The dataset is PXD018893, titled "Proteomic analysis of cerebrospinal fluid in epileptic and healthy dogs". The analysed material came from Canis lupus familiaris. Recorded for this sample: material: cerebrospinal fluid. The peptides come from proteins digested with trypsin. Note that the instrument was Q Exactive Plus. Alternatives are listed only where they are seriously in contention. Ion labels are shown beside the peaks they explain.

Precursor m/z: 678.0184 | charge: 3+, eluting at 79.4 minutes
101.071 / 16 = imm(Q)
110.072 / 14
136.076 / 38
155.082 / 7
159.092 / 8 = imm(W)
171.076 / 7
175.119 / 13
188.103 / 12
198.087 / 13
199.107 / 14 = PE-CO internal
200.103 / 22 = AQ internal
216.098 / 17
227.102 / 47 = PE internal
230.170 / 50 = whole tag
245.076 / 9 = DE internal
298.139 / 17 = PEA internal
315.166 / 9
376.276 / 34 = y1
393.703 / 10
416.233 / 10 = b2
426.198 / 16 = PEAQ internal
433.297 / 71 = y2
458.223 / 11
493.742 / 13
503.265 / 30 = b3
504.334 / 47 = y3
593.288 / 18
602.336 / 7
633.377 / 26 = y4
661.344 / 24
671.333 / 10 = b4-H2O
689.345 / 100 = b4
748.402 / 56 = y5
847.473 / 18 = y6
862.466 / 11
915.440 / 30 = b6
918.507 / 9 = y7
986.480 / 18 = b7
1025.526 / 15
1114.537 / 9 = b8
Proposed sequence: [TMT6plex]-GESWPEAQAVDEAGK[TMT6plex] - 99%
Calculated monoisotopic mass: 2031.0315 Da; Mass error: +0.9 ppm; Cleavages seen: 12 of 14; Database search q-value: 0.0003; Residues the ladder does not order: G1-E2, P5-E6